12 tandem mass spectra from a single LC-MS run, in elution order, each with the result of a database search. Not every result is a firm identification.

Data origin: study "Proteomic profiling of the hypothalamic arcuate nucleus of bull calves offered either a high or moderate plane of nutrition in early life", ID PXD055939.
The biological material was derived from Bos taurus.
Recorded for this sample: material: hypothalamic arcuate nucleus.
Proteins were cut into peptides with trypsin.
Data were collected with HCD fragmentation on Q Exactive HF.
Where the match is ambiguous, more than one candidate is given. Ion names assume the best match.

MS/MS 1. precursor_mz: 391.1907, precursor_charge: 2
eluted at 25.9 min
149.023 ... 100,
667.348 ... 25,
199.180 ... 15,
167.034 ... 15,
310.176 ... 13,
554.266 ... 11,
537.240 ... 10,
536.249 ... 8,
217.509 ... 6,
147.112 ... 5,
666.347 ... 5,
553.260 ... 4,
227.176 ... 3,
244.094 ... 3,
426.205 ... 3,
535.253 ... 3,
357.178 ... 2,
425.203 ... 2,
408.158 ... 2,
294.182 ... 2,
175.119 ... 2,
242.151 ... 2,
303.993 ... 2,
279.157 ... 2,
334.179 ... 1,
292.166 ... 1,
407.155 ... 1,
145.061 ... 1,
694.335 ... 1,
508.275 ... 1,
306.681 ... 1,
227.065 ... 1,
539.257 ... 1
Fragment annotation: 147.112 [y1 +K], 294.182 [y2 +F], 508.275 [y4 +VD], 694.335 [y6 +GE], 145.061 [b2 +SG]
Best hit: SGEVDFK
Probability: 0.75
Other contenders: SGEVFDK 0.15
Another sequence also explains some of the peaks.

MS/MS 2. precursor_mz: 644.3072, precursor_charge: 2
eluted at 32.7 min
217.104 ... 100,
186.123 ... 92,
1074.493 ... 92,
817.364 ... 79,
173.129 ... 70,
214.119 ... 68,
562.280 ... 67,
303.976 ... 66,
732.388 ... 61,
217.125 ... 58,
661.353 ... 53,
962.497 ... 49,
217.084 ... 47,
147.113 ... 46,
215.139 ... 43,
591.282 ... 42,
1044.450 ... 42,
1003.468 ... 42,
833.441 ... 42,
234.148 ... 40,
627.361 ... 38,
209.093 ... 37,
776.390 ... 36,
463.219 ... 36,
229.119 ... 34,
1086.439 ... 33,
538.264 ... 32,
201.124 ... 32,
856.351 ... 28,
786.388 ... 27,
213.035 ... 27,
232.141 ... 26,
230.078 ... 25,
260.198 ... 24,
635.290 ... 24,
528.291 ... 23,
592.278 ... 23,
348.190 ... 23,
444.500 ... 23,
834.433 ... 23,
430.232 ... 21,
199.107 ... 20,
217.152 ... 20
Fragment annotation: 232.141 [y2 +GR], 817.364 [y7], 1003.468 [y9 +SV], 1074.493 [y10 +A], 214.119 [b2 +NV], 186.123 [a2]
Best hit: NVASVGFHEDGR
Probability: 0.90
Modified residues: none
From protein: Target of rapamycin complex subunit LST8 (MLST8, Q17QU5)

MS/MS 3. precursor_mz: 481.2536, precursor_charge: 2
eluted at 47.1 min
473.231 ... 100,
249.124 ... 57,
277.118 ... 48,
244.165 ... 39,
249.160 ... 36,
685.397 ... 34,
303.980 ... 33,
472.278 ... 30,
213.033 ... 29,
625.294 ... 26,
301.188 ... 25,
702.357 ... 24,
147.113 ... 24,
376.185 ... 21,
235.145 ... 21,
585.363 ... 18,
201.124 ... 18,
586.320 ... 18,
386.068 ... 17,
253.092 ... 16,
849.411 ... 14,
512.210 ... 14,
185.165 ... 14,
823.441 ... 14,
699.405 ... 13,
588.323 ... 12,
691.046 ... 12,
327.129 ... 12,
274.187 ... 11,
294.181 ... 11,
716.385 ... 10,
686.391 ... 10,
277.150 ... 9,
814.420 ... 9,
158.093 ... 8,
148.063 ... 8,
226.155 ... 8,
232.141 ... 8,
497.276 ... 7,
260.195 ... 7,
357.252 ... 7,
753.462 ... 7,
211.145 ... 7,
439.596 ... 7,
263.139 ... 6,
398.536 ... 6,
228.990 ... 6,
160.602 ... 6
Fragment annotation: 147.113 [y1 +K], 473.231 [y4 +PND], 685.397 [y6 +VI], 814.420 [y7 +E], 277.118 [b2 +FE], 376.185 [b3 +V], 586.320 [b5 +IP], 249.124 [a2], 327.129 [internal-PND]
Best hit: FEVIPNDK
Probability: 0.99
Modified residues: none
From protein: Diacylglycerol kinase (DGKB, E1B7U7)

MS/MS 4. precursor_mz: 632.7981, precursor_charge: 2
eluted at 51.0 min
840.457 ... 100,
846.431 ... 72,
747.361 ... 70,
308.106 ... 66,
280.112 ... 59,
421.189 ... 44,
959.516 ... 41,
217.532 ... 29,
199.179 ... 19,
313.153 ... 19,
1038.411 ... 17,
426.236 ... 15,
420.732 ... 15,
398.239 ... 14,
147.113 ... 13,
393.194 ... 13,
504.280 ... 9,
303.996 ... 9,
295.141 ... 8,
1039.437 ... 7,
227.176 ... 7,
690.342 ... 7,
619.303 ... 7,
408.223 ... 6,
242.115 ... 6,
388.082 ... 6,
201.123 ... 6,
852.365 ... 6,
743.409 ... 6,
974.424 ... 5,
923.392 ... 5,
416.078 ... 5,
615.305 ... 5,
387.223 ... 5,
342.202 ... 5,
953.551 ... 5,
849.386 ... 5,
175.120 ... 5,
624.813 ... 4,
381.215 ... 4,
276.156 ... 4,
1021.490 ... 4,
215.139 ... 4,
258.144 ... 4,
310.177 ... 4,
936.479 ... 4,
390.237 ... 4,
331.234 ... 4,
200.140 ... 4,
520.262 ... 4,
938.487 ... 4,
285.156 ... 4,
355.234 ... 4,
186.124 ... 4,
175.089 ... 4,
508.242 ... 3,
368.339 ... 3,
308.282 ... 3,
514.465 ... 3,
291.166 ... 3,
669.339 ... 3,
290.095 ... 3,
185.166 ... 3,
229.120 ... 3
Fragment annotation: 147.113 [y1 +K], 276.156 [y2 +E], 852.365 [y6], 923.392 [y7 +A], 1038.411 [y8 +D], 227.176 [b2 +IL], 342.202 [b3 +D], 258.144 [y2-18], 974.424 [y8-64], 199.179 [a2]
Best hit: ILDAWEM(ox)NEK
Probability: 0.90
Modified residues: oxidation on M7
From protein: Protein phosphatase 6 regulatory subunit 3 (PPP6R3, A0A3Q1MMR9)

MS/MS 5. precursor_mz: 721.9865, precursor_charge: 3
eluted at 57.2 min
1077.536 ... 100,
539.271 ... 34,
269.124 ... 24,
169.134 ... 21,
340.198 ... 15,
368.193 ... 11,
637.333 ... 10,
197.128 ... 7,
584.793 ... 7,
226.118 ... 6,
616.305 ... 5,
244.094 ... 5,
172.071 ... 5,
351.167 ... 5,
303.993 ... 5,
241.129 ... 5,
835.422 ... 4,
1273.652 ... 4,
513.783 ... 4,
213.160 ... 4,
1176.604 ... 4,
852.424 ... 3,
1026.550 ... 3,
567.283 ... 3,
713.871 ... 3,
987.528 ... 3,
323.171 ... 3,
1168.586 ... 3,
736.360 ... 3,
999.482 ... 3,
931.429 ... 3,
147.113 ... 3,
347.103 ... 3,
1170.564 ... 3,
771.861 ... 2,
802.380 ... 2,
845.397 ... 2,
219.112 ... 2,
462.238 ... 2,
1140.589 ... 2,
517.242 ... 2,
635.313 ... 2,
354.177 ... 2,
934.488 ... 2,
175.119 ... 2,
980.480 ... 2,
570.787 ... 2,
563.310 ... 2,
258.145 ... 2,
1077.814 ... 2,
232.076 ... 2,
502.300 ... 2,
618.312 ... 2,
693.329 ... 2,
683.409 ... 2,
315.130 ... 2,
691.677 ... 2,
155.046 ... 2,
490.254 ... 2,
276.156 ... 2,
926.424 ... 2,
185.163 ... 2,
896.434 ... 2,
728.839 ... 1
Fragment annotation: 175.119 [y1 +R], 502.300 [y4 +VLD], 1168.586 [y10], 584.793 [y10^2], 771.861 [y14^2], 845.397 [y15^2 +F], 244.094 [b3 +DAG], 315.130 [b4 +A]
Best hit: DAGAC(cam)FSASEPDAM(ox)HVVLDR
Probability: 0.90
Modified residues: carbamidomethylation on C5 and oxidation on M14
From protein: Glutamine amidotransferase-like class 1 domain-containing protein 1 (GATD1, Q29RZ1)
Probably co-isolated: GNPVPQQYVWEK/2 at m/z 722.87, with 147.113 [y1], 172.071 [b2], 269.124 [b3], 276.156 [y2], 368.193 [b4], 462.238 [y3], 852.424 [y6], 980.480 [y7], 1077.536 [y8], 1176.604 [y9], 1273.652 [y10]

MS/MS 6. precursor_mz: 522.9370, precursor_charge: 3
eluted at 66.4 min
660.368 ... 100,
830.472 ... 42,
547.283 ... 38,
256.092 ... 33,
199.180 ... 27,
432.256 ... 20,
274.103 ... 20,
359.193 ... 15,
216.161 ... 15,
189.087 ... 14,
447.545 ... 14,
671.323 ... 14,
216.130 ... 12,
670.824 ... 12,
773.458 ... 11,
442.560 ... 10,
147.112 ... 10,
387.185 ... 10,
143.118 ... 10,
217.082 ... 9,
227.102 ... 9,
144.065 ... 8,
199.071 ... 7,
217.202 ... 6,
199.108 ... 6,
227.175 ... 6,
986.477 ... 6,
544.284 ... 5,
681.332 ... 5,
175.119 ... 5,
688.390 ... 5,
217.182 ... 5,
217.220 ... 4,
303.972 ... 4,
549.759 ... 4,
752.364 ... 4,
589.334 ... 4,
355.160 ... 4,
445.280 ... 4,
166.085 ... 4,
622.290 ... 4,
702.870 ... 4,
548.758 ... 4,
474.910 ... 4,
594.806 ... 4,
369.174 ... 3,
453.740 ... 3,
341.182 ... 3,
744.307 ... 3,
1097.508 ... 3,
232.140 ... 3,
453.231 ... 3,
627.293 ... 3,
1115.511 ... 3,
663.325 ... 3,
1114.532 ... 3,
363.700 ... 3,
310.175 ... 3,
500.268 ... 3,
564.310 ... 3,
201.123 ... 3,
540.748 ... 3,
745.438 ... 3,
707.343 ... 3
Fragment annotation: 147.112 [y1 +K], 310.175 [y2 +Y], 544.284 [y4 +SF], 681.332 [y5 +H], 752.364 [y6 +A], 986.477 [y8 +SF], 1114.532 [y9 +Q], 622.290 [y10^2 +E], 670.824 [y11^2 +P], 447.545 [y11^3], 227.175 [b2 +LI], 663.325 [y5-18], 1097.508 [y9-17], 548.758 [y9-18^2], 564.310 [b5-17], 199.180 [a2], 671.323 [y11^2 isotope]
Best hit: LIPEQSFAHSFYK
Probability: 0.99
Modified residues: none
From protein: Neurobeachin (NBEA, A0A3Q1MIS5)

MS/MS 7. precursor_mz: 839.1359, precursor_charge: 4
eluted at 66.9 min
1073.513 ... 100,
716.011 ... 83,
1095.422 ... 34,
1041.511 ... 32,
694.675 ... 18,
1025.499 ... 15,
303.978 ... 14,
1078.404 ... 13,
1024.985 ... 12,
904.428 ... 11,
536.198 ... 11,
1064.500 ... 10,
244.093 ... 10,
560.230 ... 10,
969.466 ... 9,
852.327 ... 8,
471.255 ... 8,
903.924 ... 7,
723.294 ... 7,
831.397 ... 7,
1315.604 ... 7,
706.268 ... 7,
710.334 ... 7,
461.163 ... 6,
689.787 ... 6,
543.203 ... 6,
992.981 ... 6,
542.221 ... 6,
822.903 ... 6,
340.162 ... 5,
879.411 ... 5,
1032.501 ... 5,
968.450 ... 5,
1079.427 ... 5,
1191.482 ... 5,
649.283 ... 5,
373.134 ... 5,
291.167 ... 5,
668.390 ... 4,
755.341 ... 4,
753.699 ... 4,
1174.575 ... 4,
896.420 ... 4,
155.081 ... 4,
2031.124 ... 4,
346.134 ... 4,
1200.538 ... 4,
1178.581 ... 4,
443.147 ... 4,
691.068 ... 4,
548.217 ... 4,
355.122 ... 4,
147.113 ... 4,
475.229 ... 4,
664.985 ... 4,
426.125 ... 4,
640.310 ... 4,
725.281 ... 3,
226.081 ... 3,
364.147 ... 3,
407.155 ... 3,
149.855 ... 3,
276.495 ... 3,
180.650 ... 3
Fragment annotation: 147.113 [y1 +K], 291.167 [y3 +GS], 1178.581 [y11], 1315.604 [y12 +H], 903.924 [y16^2], 1024.985 [y19^2 +GGQ], 1073.513 [y20^2 +P], 716.011 [y20^3], 753.699 [y21^3 +I], 346.134 [b4], 461.163 [b5 +D], 560.230 [b6 +V], 723.294 [b7 +Y], 852.327 [b8 +E], 1095.422 [b10 +NE], 992.981 [y19-64^2], 1041.511 [y20-64^2], 1064.500 [y20-18^2], 443.147 [b5-18], 542.221 [b6-18], 543.203 [b6-17], 706.268 [b7-17], 1078.404 [b10-17], 1191.482 [b11-17], 155.081 [internal-PG], 226.081 [internal-EN-18], 244.093 [internal-EN], 340.162 [internal-PGGQ], 355.122 [internal-ENE-18], 373.134 [internal-ENE], 407.155 [internal-YEN], 536.198 [internal-YENE], 904.428 [y16^2 isotope]
Best hit: SGNSDVYENEIPGGQYTNLHFQAHSM(ox)GLGSK
Probability: 0.90
Modified residues: oxidation on M26
From protein: Pyruvate carboxylase, mitochondrial (PC, Q29RK2)

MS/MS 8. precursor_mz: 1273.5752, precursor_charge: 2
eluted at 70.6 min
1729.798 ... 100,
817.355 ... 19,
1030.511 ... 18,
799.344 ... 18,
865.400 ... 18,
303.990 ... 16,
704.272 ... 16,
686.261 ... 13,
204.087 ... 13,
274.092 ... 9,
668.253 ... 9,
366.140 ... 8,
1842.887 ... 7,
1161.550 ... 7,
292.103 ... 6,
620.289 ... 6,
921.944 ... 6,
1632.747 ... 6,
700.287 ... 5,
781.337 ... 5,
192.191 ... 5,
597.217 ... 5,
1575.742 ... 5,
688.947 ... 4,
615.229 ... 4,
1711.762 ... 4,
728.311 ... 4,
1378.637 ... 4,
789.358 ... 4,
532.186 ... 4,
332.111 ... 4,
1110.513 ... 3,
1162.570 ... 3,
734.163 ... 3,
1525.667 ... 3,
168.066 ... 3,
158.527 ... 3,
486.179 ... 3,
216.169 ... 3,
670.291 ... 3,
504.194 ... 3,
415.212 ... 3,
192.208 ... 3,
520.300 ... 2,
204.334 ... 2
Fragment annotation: 620.289 [y5], 1030.511 [y9], 1161.550 [y10 +M], 1575.742 [y14], 1632.747 [y15 +G], 1729.798 [y16 +P], 865.400 [y16^2], 1842.887 [y17 +L], 921.944 [y17^2], 532.186 [b5], 704.272 [b7 +TA], 817.355 [b8 +L], 1711.762 [y16-18], 615.229 [b6-18], 686.261 [b7-18], 799.344 [b8-18], 504.194 [a5], 789.358 [a8], 332.111 [internal-TDD]
Best hit: EATDDTALPGPTSEMPELASEEQK
Probability: 0.90
Modified residues: none
From protein: Amphiphysin (AMPH, A0A3Q1MHL4)

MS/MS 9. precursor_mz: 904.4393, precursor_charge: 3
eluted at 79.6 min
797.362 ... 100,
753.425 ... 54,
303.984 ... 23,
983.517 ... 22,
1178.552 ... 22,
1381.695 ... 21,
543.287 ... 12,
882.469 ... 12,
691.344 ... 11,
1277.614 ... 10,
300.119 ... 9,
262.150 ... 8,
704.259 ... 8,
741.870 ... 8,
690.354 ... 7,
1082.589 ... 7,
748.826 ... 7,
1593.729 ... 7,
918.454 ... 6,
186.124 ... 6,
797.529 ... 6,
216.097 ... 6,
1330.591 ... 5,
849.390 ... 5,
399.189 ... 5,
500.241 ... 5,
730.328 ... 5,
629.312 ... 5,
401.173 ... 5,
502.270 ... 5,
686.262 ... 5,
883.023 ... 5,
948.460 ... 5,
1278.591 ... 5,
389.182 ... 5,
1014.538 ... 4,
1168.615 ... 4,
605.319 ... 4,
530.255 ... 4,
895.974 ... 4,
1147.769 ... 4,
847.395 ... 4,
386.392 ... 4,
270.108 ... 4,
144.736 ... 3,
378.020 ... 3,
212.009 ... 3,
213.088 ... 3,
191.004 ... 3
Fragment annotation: 543.287 [y5], 753.425 [y7 +PL], 882.469 [y8 +E], 983.517 [y9 +T], 1082.589 [y10 +V], 1381.695 [y13 +PSD], 691.344 [y13^2], 741.870 [y14^2 +T], 704.259 [b6], 1330.591 [b12], 686.262 [b6-18], 300.119 [internal-PSD], 399.189 [internal-PSDV]
Best hit: EESQETPDISITPSDVTEPLPEAAR
Probability: 0.90
Modified residues: none
From protein: Microtubule-associated protein (MAP2, F1MEW3)

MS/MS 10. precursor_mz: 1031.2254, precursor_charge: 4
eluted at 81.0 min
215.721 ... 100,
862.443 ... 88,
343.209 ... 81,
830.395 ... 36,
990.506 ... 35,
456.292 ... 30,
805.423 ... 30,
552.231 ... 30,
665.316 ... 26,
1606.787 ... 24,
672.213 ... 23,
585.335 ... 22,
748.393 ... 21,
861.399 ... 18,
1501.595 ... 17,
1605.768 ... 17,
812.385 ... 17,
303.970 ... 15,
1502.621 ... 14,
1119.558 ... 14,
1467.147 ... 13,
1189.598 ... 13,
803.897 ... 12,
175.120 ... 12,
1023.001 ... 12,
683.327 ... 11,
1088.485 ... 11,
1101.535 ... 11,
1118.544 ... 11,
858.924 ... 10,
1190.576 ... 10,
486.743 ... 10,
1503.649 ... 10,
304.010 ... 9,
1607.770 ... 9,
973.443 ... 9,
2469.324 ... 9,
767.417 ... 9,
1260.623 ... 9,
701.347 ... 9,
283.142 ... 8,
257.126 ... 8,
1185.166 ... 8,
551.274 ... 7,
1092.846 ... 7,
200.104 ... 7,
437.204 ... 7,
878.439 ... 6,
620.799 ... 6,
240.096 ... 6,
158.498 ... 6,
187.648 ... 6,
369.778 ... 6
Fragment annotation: 175.120 [y1 +R], 343.209 [y3 +PA], 456.292 [y4 +I], 585.335 [y5 +E], 748.393 [y6 +Y], 805.423 [y7 +G], 862.443 [y8 +G], 990.506 [y9 +Q], 1118.544 [y10 +Q], 1189.598 [y11 +A], 1260.623 [y12 +A], 683.327 [b6], 830.395 [b7 +F], 1501.595 [b13], 1467.147 [b28^2], 486.743 [y9-18^2], 1101.535 [y10-17], 551.274 [y10-17^2], 437.204 [b4-18], 552.231 [b5-18], 665.316 [b6-18], 812.385 [b7-18], 200.104 [internal-AQ], 257.126 [internal-QQ], 283.142 [internal-PGQ], 672.213 [internal-PNDDDD], 701.347 [internal-PLDDLF]
Best hit: EPLDDLFPNDDDDPGQGIQQQHSSAAAAAQQGGYEIPAR
Probability: 0.90
Modified residues: none
From protein: Kinesin light chain (KLC1, A0AAA9SC40)

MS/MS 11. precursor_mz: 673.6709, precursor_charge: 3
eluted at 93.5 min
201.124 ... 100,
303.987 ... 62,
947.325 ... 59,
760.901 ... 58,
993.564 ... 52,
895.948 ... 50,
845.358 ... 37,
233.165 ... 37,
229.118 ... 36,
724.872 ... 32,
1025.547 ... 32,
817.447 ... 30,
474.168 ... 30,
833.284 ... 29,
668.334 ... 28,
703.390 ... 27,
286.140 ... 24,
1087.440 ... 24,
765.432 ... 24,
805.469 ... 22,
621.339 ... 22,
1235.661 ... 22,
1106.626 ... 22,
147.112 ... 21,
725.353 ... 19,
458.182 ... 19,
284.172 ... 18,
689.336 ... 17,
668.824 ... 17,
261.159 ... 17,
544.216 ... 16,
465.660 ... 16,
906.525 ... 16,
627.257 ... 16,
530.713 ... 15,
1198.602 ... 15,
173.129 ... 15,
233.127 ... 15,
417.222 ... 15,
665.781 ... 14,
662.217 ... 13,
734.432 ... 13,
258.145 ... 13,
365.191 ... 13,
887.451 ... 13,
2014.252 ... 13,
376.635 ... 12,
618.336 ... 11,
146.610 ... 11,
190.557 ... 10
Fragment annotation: 147.112 [y1 +K], 1198.602 [y10], 668.334 [y11^2 +H], 724.872 [y12^2 +I], 895.948 [y15^2 +DNI], 229.118 [b2 +DL], 458.182 [b4 +DN], 258.145 [y2-18], 887.451 [y15-17^2], 201.124 [a2], 365.191 [internal-IHN]
Best hit: DLDNIIHNLC(cam)GHDLLEK
Probability: 0.90
Modified residues: carbamidomethylation on C10
From protein: Phosphoinositide 3-kinase regulatory subunit 4 (PIK3R4, A6QLW1)
Probably co-isolated: MHDYDGNNLLDGLELSTAITHVHK/4 at m/z 674.08, with 284.172 [y2], 734.432 [y6], 805.469 [y7], 833.284 [b7], 1106.626 [y10]

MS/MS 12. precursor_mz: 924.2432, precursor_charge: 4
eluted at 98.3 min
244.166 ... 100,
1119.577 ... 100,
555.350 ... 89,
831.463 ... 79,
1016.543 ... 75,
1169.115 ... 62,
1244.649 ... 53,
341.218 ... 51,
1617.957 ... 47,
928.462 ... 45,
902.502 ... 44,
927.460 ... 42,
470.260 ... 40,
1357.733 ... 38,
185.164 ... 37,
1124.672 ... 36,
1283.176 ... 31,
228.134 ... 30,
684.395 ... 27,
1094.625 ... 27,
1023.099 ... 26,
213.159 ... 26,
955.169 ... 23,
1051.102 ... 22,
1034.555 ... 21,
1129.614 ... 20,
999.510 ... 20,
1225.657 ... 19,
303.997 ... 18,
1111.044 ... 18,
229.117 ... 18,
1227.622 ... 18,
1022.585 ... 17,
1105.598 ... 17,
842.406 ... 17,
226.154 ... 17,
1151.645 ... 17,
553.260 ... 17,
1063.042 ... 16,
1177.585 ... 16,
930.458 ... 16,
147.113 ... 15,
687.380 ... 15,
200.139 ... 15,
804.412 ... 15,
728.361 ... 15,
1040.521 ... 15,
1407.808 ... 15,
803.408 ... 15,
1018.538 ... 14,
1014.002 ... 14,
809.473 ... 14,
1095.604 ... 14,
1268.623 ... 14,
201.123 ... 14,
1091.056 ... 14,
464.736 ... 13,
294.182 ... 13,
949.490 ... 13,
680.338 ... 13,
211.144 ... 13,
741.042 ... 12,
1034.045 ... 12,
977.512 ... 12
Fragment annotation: 147.113 [y1 +K], 244.166 [y2 +P], 555.350 [y5 +PTL], 684.395 [y6 +E], 831.463 [y7 +F], 902.502 [y8 +A], 1016.543 [y9 +N], 1129.614 [y10 +L], 1244.649 [y11 +D], 1357.733 [y12 +I], 213.159 [b2 +LV], 341.218 [b3 +Q], 687.380 [b6 +FQA], 1105.598 [b10], 1034.045 [b20^2], 1091.056 [b22^2 +GG], 1119.577 [b23^2 +G], 1169.115 [b24^2 +V], 1225.657 [b25^2 +I], 1283.176 [b26^2 +D], 955.169 [b29^3 +LNA], 226.154 [y2-18], 999.510 [y9-17], 1227.622 [y11-17], 1111.044 [b23-17^2], 185.164 [a2], 200.139 [internal-VQ-28], 201.123 [internal-ID-28], 211.144 [internal-LP], 228.134 [internal-VQ], 229.117 [internal-ID], 1034.555 [b20^2 isotope]
Best hit: LVQFQAPHLAGPHLGLESGNGGGVIDLNAFEPTLPK
Probability: 0.90
Modified residues: none